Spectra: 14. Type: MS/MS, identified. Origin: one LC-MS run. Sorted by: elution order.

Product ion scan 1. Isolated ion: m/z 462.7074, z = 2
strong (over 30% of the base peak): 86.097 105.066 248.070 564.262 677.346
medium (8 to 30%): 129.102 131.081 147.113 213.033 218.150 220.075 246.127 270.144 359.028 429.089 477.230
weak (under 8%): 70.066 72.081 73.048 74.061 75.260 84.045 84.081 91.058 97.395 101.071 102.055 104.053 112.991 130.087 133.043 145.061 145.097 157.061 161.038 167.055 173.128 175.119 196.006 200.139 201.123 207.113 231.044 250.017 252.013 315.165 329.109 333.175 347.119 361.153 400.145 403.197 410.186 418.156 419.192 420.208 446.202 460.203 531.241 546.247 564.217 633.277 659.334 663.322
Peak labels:
y1	147.113
y2	218.150
y3	333.175
y4	420.208
y5	477.230
y6	564.262
y7	677.346
y8++	419.192
b2	248.070
b3	361.153
y1-H2O	129.102
y1-NH3	130.087
y2-H2O	200.139
y2-NH3	201.123
y3-H2O	315.165
y5-NH3	460.203
y6-H2O	546.247
y7-H2O	659.334
y8-H2O++	410.186
a2	220.075
int SG	145.061
int SGSD	347.119
K-NH3 immonium	84.081
L/I immonium	86.097
C(cam) immonium	133.043
Proposed sequence: SC[Carbamidomethyl]ISGSDAK (confidence 0.99)
Backbone bonds with an ion: 8 of 8
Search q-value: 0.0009
Stretches of unproven order: none

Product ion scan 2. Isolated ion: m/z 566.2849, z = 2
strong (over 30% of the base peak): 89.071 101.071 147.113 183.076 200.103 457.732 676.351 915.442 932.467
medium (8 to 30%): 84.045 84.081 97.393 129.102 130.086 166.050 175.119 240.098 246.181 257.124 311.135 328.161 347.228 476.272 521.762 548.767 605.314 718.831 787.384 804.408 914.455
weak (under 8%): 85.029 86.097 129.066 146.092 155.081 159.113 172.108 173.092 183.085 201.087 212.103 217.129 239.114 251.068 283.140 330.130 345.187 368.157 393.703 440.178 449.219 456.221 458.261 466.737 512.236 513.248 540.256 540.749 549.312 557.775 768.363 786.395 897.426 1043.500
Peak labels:
y1	147.113
y2	246.181
y3	347.228
y4	476.272
y5	605.314
y6	676.351
y7	804.408
y8	932.467
y8++	466.737
b2	200.103
b3	328.161
b4	456.221
y1-H2O	129.102
y1-NH3	130.086
y4-H2O	458.261
y7-H2O	786.395
y7-NH3	787.384
y7-H2O++	393.703
y8-H2O	914.455
y8-NH3	915.442
y8-H2O++	457.732
y9-NH3	1043.500
y9-H2O++	521.762
b2-NH3	183.076
b3-NH3	311.135
a2	172.108
precursor-NH3++	557.775
int AE-CO	173.092
int AE	201.087
int QQ	257.124
int AEE	330.130
E-H2O immonium	84.045
K-NH3 immonium	84.081
Q immonium	101.071
Proposed sequence: AQQQAEETVK (confidence 0.99)
Backbone bonds with an ion: 8 of 9
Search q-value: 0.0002
Protein: Aminopeptidase (PLOB_00050109, A0ABN8Q0E9)
Position in protein: 939-948
Stretches of unproven order: A1-Q2

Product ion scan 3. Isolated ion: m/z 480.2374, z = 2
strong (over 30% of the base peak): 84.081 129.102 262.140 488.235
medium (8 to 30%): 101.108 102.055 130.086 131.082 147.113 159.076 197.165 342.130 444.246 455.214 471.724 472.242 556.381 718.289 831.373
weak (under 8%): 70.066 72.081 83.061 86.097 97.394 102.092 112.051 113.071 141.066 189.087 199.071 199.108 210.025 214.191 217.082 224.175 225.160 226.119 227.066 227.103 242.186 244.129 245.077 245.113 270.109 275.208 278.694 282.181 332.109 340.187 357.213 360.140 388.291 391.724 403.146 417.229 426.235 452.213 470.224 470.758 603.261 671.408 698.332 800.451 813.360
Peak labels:
y1	147.113
y2	262.140
y4	488.235
y5	603.261
y6	718.289
y7	831.373
b2	242.186
b3	357.213
b4	472.242
b6	698.332
b7	813.360
y1-H2O	129.102
y1-NH3	130.086
y2-H2O	244.129
y2-NH3	245.113
y4-H2O	470.224
b2-H2O	224.175
b2-NH3	225.160
b3-NH3	340.187
b4-NH3	455.214
a1	101.108
a2	214.191
a4	444.246
precursor-NH3++	471.724
int DPE	342.130
P immonium	70.066
K-NH3 immonium	84.081
L/I immonium	86.097
E immonium	102.055
Proposed sequence: KIDDPEDK (confidence 0.99)
Backbone bonds with an ion: 6 of 7
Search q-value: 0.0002
Protein: Calreticulin (PLOB_00030976, A0ABN8MUR4)
Position in protein: 226-233
Stretches of unproven order: P5-E6
Likely interfering peptide: ASEDPALKK [z=2] - b2 159.076, y2 275.208, y3 388.291, b4 403.146, y5 556.381, y6 671.408, y7 800.451

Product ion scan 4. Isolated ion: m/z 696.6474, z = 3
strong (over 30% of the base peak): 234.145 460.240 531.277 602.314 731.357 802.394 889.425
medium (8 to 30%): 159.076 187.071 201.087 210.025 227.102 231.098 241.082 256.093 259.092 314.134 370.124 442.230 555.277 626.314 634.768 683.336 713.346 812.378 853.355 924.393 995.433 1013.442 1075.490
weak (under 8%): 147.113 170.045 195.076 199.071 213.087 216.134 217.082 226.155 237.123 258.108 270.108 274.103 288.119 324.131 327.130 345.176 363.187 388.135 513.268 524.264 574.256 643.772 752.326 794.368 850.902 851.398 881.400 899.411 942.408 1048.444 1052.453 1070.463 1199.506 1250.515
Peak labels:
y1	147.113
y2	234.145
y3	363.187
y4	460.240
y5	531.277
y6	602.314
y7	731.357
y8	802.394
y9	889.425
y11	1075.490
y17++	850.902
b2	259.092
b3	388.135
b8	942.408
b9	1013.442
b10	1070.463
b11	1199.506
b12++	643.772
y2-H2O	216.134
y3-H2O	345.176
y4-H2O	442.230
y5-H2O	513.268
y7-H2O	713.346
b2-H2O	241.082
b3-H2O	370.124
b7-H2O	853.355
b8-H2O	924.393
b9-H2O	995.433
b10-H2O	1052.453
b12-H2O++	634.768
a2	231.098
int SA	159.076
int GE	187.071
int ES-H2O	199.071
int EA	201.087
int ES	217.082
int PK	226.155
int EP	227.102
int GES-H2O	256.093
int AGE	258.108
int ESA-H2O	270.108
int GES	274.103
int ESA	288.119
int PES	314.134
int PKEEA	555.277
int PKEEAA	626.314
y17++ 13C	851.398
Proposed sequence: EEEPKEEAAGESAEAAPESK (confidence 0.99)
Backbone bonds with an ion: 14 of 19
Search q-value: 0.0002
Protein: Failed axon connections protein (PLOB_00025530, A0ABN8NQE3)
Position in protein: 382-401
Stretches of unproven order: P4-A8

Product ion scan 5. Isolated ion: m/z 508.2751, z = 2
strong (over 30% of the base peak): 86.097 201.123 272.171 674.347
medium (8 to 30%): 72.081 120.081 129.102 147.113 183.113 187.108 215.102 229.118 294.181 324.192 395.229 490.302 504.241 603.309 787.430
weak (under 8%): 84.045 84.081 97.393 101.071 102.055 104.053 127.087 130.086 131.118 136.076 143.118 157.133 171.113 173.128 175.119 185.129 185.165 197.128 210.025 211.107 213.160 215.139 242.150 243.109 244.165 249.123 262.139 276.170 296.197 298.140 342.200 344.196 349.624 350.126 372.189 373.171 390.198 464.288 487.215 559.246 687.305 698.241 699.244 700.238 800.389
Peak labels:
y1	147.113
y2	262.139
y3	390.198
y4	504.241
y5	603.309
y6	674.347
y7	787.430
b2	229.118
b3	342.200
y1-H2O	129.102
y1-NH3	130.086
y3-H2O	372.189
y3-NH3	373.171
y4-NH3	487.215
b2-H2O	211.107
b3-H2O	324.192
b4-H2O	395.229
a1	102.055
a2	201.123
int AV-CO	143.118
int IA-CO	157.133
int AV	171.113
int IA	185.129
int VI-CO	185.165
int VI	213.160
int NQ	243.109
V immonium	72.081
E-H2O immonium	84.045
K-NH3 immonium	84.081
L/I immonium	86.097
Q immonium	101.071
Proposed sequence: EVIAVNQDK (confidence 0.99)
Backbone bonds with an ion: 7 of 8
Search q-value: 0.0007
Stretches of unproven order: E1-V2

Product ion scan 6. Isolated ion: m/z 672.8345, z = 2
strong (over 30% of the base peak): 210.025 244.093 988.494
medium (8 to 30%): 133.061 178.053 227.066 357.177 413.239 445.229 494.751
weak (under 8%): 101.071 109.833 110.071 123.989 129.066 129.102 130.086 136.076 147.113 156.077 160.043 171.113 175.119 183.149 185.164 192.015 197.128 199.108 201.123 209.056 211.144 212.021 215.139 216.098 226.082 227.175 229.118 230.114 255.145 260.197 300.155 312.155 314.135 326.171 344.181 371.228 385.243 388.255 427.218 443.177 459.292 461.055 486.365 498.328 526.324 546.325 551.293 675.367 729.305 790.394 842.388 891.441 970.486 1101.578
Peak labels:
y1	147.113
y2	260.197
y3	388.255
y4	459.292
y5	546.325
y6	675.367
y7	790.394
y8	891.441
y9	988.494
y9++	494.751
y10	1101.578
y10++	551.293
b2	244.093
b3	357.177
y1-H2O	129.102
y1-NH3	130.086
y3-NH3	371.228
y9-H2O	970.486
b2-H2O	226.082
b2-NH3	227.066
a2	216.098
int PT-CO	171.113
int LP-CO	183.149
int PT	199.108
int LP	211.144
int PTD	314.135
int LPTD	427.218
int PTDE	443.177
Q immonium	101.071
Proposed sequence: DQLPTDESAQLK (confidence 0.99)
Backbone bonds with an ion: 10 of 11
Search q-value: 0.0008
Protein: Uncharacterized protein (PLOB_00031829, A0ABN8NWW7)
Position in protein: 608-619
Stretches of unproven order: D1-Q2

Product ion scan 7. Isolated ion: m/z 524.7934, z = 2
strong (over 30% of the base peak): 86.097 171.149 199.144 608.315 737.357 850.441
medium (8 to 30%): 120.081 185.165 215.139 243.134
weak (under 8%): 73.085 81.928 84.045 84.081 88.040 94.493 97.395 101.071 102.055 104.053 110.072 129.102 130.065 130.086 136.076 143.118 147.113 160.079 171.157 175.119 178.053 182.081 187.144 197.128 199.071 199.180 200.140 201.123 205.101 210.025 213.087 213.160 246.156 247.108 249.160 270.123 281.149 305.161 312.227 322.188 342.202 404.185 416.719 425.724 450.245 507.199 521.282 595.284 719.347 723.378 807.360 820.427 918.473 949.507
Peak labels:
y1	175.119
y2	322.188
y3	450.245
y4	521.282
y5	608.315
y6	737.357
y7	850.441
y7++	425.724
y8	949.507
b2	199.144
b3	312.227
y2-NH3	305.161
y6-H2O	719.347
y7-H2O++	416.719
a2	171.149
int VI-CO	185.165
int VI	213.160
int IE-CO	215.139
int IE	243.134
int VIE	342.202
E-H2O immonium	84.045
L/I immonium	86.097
Q immonium	101.071
E immonium	102.055
F immonium	120.081
Proposed sequence: VVIESAQFR (confidence 0.99)
Backbone bonds with an ion: 8 of 8
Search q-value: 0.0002
Stretches of unproven order: none

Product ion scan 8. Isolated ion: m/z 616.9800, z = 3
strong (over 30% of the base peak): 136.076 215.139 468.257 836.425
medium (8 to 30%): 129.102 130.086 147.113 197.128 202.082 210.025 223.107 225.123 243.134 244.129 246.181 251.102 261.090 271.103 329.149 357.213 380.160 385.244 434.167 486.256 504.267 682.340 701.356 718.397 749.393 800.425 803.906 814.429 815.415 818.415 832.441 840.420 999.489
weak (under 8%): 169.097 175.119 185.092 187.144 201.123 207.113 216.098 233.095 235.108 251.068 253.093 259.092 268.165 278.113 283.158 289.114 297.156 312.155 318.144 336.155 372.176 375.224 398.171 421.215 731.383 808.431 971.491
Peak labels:
y1	147.113
y2	246.181
y3	375.224
y4	504.267
y6	718.397
y7	832.441
y12++	682.340
y14++	803.906
b2	243.134
y1-H2O	129.102
y1-NH3	130.086
y3-H2O	357.213
y4-H2O	486.256
y7-H2O	814.429
y7-NH3	815.415
b2-H2O	225.123
b3-H2O	312.155
b4-H2O	468.257
b5-H2O++	283.158
b7-H2O	749.393
b8-H2O	836.425
b9-H2O	999.489
a2	215.139
int PS	185.092
int LS	201.123
int NT	216.098
int SY-CO	223.107
int SY	251.102
int EE	259.092
int YN	278.113
int LEE	372.176
Y immonium	136.076
Proposed sequence: ELSRPPSSYNTLEEVK (confidence 0.90)
Backbone bonds with an ion: 8 of 15
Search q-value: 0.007
Protein: Uncharacterized protein (PLOB_00022186, A0ABN8NPY2)
Position in protein: 101-116
Stretches of unproven order: E1-L2, S3-R4, P5-Y9, T11-L12

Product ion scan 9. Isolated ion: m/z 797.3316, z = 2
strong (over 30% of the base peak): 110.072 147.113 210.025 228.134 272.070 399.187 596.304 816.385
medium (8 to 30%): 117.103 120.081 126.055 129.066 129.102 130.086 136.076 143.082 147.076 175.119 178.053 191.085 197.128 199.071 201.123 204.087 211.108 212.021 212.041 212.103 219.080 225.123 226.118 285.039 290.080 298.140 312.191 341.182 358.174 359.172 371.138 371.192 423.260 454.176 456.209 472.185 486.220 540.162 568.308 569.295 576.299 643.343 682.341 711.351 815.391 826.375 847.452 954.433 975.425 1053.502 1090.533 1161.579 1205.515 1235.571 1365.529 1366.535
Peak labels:
y1	147.113
y3	423.260
y5	643.343
y7	815.391
y8	975.425
y10	1205.515
b2	290.080
y1-H2O	129.102
y1-NH3	130.086
y4-H2O	568.308
y4-NH3	569.295
b2-H2O	272.070
b3-H2O	371.138
b4-H2O	472.185
Y immonium	136.076
Proposed sequence: EC[Carbamidomethyl]VTEC[Carbamidomethyl]GDGYYLK (confidence 0.99)
Backbone bonds with an ion: 7 of 12
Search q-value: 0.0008
Protein: Deleted in malignant brain tumors 1 protein-like (PLOB_00001653, A0ABN8Q2U5)
Position in protein: 226-238
Stretches of unproven order: E1-C2, T4-E5, G7-D8, G9-Y10, Y11-L12

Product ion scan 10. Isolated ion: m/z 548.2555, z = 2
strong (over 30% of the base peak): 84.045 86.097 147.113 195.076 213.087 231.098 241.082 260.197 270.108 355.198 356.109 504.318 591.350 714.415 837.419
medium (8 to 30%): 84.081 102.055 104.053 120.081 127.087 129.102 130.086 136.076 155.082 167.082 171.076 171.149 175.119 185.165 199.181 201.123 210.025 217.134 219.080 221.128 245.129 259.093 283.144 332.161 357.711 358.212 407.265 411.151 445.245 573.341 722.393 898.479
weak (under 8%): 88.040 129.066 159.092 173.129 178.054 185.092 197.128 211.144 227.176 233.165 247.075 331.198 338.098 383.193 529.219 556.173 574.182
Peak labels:
y1	147.113
y2	260.197
y3	407.265
y4	504.318
y5	591.350
y6	722.393
y7	837.419
b2	259.093
y1-H2O	129.102
y1-NH3	130.086
y5-H2O	573.341
b2-H2O	241.082
b3-H2O	356.109
b5-H2O	574.182
a1	102.055
a2	231.098
int SP-H2O	167.082
int SP	185.092
int PF-CO	217.134
int MS	219.080
int PF	245.129
int DM	247.075
int SPF	332.161
int PFL	358.212
int SPFL	445.245
E-H2O immonium	84.045
K-NH3 immonium	84.081
L/I immonium	86.097
D immonium	88.040
M immonium	104.053
F immonium	120.081
Proposed sequence: EEDMSPFLK (confidence 0.99)
Backbone bonds with an ion: 7 of 8
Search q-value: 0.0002
Protein: propionyl-CoA carboxylase (PLOB_00015632, A0ABN8R784)
Position in protein: 642-650
Stretches of unproven order: none

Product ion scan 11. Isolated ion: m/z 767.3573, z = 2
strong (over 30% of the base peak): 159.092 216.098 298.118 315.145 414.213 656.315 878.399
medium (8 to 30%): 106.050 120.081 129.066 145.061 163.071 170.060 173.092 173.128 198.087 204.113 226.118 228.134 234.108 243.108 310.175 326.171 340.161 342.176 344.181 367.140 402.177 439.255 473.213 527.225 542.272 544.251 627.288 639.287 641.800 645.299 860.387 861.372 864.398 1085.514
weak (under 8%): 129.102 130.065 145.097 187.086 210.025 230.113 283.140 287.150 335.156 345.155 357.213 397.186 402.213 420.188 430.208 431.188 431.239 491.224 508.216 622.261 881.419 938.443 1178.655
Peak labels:
y1	106.050
y2	163.071
y3	234.108
y4	335.156
y9	878.399
b2	315.145
b3	414.213
b4	542.272
b5	656.315
b7	881.419
b8	938.443
b9	1085.514
y2-H2O	145.061
y3-H2O	216.098
y5-H2O	431.188
y9-H2O	860.387
y9-NH3	861.372
b2-NH3	298.118
b3-NH3	397.186
b5-NH3	639.287
b7-NH3	864.398
a2	287.150
int AG	129.066
int TA-CO	145.097
int TA	173.092
int PQ	226.118
int QV	228.134
int TAG	230.113
int QN	243.108
int PQG	283.140
int QNP	340.161
int VQN	342.176
int GFNT	420.188
int PQGF	430.208
int PQGFN	544.251
int PQGFNT	645.299
F immonium	120.081
W immonium	159.092
Proposed sequence: WQVQNPQGFNTAGS (confidence 0.99)
Backbone bonds with an ion: 11 of 13
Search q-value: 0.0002
Protein: UDP-glucose 4-epimerase (PLOB_00017702, A0ABN8NIF9)
Position in protein: 332-345
Stretches of unproven order: W1-Q2, P6-Q7

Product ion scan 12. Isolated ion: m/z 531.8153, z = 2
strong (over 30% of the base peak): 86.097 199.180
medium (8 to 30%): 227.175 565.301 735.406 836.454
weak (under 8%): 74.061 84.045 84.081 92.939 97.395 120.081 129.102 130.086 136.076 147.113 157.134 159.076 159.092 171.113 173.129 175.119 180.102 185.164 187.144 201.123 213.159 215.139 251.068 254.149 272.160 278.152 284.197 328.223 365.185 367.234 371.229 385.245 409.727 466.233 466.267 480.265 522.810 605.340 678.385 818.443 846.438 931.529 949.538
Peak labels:
y1	147.113
y2	278.152
y3	365.185
y4	466.233
y5	565.301
y6	678.385
y7	735.406
y8	836.454
y9	949.538
b2	227.175
b3	328.223
b4	385.245
y1-H2O	129.102
y1-NH3	130.086
y8-H2O	818.443
y8-H2O++	409.727
y9-H2O	931.529
y9-H2O++	466.267
b4-H2O	367.234
a2	199.180
precursor-H2O++	522.810
int TG	159.076
int GI	171.113
int VT-CO	173.129
int IV-CO	185.164
int LT-CO	187.144
int VT	201.123
int IV	213.159
int LT	215.139
int LTG-H2O	254.149
int LTG	272.160
int TGIV	371.229
T immonium	74.061
K-NH3 immonium	84.081
L/I immonium	86.097
Proposed sequence: ILTGIVTSMK (confidence 0.99)
Backbone bonds with an ion: 9 of 9
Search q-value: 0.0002
Protein: Small ribosomal subunit protein uS17 (PLOB_00018214, A0ABN8RAP2)
Position in protein: 74-83
Stretches of unproven order: none

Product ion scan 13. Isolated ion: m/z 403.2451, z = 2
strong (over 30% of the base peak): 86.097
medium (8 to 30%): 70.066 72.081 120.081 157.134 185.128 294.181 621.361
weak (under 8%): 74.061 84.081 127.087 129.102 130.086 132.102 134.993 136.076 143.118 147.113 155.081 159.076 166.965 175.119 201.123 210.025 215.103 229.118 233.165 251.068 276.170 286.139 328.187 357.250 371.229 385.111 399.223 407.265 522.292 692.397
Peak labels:
y1	147.113
y2	294.181
y3	407.265
y4	522.292
y5	621.361
y6	692.397
b2	185.128
b4	399.223
y1-H2O	129.102
y1-NH3	130.086
y2-H2O	276.170
a2	157.134
a4	371.229
int DI-CO	201.123
int VD	215.103
int DI	229.118
int AVD	286.139
int VDI	328.187
V immonium	72.081
K-NH3 immonium	84.081
L/I immonium	86.097
F immonium	120.081
Proposed sequence: LAVDIFK (confidence 0.99)
Backbone bonds with an ion: 6 of 6
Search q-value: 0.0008
Protein: Succinate--CoA ligase [GDP-forming] subunit beta, mitochondrial (PLOB_00048420, A0ABN8PV61)
Position in protein: 195-201
Stretches of unproven order: none

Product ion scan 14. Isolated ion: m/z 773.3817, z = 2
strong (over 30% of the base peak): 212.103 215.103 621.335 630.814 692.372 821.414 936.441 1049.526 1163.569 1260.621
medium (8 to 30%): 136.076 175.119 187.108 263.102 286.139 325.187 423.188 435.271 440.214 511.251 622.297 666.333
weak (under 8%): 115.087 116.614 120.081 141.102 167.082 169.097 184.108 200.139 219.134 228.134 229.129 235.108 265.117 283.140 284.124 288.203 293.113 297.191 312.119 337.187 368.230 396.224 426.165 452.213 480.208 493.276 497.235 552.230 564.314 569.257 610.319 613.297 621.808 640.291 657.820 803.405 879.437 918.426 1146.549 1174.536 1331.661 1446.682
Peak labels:
y1	175.119
y2	288.203
y3	435.271
y4	564.314
y5	621.335
y6	692.372
y7	821.414
y8	936.441
y9	1049.526
y10	1163.569
y11	1260.621
y11++	630.814
y12	1331.661
y12++	666.333
y13	1446.682
b2	215.103
b3	286.139
b5	497.235
b6	610.319
y7-H2O	803.405
y8-H2O	918.426
y10-NH3	1146.549
y11-H2O++	621.808
y11-NH3++	622.297
y12-NH3++	657.820
b5-NH3	480.208
a2	187.108
int AP-CO	141.102
int AP	169.097
int PN-CO	184.108
int NL-CO	200.139
int PN	212.103
int NL	228.134
int APN	283.140
int DAP	284.124
int PNL	325.187
int APNL	396.224
int PNLD	440.214
int PNLDE	569.257
int PNLDEA	640.291
F immonium	120.081
Proposed sequence: VDAPNLDEAGEFIR (confidence 0.99)
Backbone bonds with an ion: 13 of 13
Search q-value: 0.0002
Protein: Arginine kinase (PLOB_00011078, A0ABN8QZ33)
Position in protein: 502-515
Stretches of unproven order: none

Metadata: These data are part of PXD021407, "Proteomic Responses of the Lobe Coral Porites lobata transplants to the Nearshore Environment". The origin of the sample is Porites lobata. Coral host S9 fraction in 6 M urea, centrifuged to remove zooxanthellae; reduced, alkylated, trypsin-digested; nanoLC C18 (5-35% acetonitrile, 90 min) on Q Exactive, top-20 DDA, triplicate injections, QC every 5th injection. Sample conditions: material: coral fragment; extract: host S9 post-mitochondrial protein fraction, tryptic digest. Enzyme used for proteolysis: trypsin. Instrument = Q Exactive; fragmentation = HCD.